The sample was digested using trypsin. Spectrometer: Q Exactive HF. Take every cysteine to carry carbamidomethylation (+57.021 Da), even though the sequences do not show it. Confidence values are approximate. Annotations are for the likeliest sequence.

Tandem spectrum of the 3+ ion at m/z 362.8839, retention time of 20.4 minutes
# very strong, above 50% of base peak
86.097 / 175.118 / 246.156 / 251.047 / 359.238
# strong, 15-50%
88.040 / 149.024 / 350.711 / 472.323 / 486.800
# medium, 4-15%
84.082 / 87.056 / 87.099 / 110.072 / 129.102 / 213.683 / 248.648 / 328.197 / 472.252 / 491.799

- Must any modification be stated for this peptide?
  The answer is no.

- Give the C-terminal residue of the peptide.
  R, that is, arginine.

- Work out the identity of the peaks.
  84.082 [imm K-17], 86.097 [imm L/I], 87.056 [a1], 87.099 [imm L/I+i], 175.118 [y1], 246.156 [y2], 359.238 [y3], 472.323 [y4], 486.800 [y8(2+)]

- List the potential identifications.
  {"NKRSELLAR": 0.99}

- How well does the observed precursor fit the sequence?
  Computed m/z 362.8841, giving -0.6 ppm error.

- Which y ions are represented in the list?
  y1, y2, y3, y4 and y8.